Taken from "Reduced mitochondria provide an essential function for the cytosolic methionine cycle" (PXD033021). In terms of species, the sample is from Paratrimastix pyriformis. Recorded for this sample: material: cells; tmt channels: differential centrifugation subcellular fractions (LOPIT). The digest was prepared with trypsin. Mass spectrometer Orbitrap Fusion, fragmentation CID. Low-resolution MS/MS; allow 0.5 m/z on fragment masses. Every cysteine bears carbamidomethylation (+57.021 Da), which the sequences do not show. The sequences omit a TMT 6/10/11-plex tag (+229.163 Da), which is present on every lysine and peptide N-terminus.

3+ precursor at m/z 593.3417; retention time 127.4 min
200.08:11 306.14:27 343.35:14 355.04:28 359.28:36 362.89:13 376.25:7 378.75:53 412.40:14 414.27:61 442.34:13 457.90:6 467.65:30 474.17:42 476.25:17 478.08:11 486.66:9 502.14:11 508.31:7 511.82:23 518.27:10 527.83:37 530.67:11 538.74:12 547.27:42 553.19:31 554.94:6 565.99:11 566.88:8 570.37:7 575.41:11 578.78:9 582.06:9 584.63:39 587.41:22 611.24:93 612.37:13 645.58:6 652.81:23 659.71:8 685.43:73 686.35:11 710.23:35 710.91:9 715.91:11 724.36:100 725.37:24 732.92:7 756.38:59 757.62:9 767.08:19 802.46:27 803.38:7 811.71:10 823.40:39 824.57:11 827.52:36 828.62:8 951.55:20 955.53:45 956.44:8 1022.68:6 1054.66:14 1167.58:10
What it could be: {"VIQDAAQVLHDIAR": "high"}
Formula: C75[13C]4H133N22[15N]O23
Precursor mass error: -0.9 ppm
Intensity explained: 73%
Observed mass: 1777.003 Da
Stretches of unproven order: V1-I2
Assigned peaks: 359.28 y3, 474.17 y4, 611.24 y5, 306.14 y5++, 724.36 y6, 362.89 y6++, 823.40 y7, 412.40 y7++, 951.55 y8, 476.25 y8++, 1022.68 y9, 511.82 y9++, 547.27 y10++, 442.34 b2, 570.37 b3, 685.43 b4, 756.38 b5, 827.52 b6, 955.53 b7, 1054.66 b8, 527.83 b8++, 1167.58 b9, 584.63 b9++, 652.81 b10++, 710.23 b11++, 767.08 b12++, 802.46 b13++, 575.41 b9-H2O++, 414.27 a2, 587.41 parent-H2O+++, 612.37 y5 M+1, 686.35 b4 M+1, 824.57 y7 M+1, 828.62 b6 M+1, 956.44 b7 M+1